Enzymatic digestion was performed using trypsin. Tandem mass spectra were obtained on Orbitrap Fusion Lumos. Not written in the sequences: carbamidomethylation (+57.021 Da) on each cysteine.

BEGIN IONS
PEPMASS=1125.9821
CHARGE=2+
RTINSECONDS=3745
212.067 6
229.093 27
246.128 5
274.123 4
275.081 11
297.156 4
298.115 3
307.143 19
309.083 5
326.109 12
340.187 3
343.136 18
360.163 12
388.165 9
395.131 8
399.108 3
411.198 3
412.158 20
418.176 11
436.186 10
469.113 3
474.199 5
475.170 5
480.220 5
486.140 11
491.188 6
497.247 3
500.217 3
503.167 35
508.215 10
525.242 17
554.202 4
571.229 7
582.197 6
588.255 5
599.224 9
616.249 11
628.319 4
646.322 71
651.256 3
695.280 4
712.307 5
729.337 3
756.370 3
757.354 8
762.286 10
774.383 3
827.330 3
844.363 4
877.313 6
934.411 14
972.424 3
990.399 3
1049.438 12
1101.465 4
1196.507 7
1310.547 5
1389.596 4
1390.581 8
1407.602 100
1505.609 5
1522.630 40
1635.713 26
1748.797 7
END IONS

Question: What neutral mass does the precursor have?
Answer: Using (m/z − 1.00728) × 2, the mass is 2249.950 Da.

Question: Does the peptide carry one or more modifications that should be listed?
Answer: None to report.

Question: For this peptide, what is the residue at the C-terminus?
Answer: That is lysine (K).

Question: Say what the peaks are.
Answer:
y2 +CK	307.14
y3 +E	436.19
y5 +PI	646.32
y6 +Q	774.38
y7 +C	934.41
y8 +D	1049.44
y9 +F	1196.51
y10 +N	1310.55
y11 +P	1407.60
y12 +D	1522.63
y13 +I	1635.71
y14 +I	1748.80
b2 +NN	229.09
b3 +N	343.14
b4 +C	503.17
b5 +I	616.25
b6 +I	729.34
b7 +D	844.36
y3-H2O	418.18
y6-H2O	756.37
y6-NH3	757.35
y11-H2O	1389.60
y11-NH3	1390.58
y12-NH3	1505.61
b2-NH3	212.07
b3-NH3	326.11
b4-NH3	486.14
b5-NH3	599.22
b6-NH3	712.31
b7-NH3	827.33
a4	475.17
a5	588.26
internal CI-CO	246.13
internal CI	274.12
internal NC	275.08
internal PIE	340.19
internal NCI	388.17
internal DPNF	474.20
internal PIEC	500.22
internal PNFDCQ	762.29

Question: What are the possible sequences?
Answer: NNNCIIDPNFDCQPIECK (very strong, 99%)

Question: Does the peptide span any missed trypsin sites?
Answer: The peptide contains none.

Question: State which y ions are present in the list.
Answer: y2, y3, y5, y6, y7, y8, y9, y10, y11, y12, y13 and y14.

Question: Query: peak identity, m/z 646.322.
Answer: At m/z 646.322 the ion is y5, which denotes the last 5 residues (PIECK), charge 1+.

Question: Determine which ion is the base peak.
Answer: You are looking at y11 at m/z 1407.602, which corresponds to the last 11 residues (PNFDCQPIECK), charge 1+.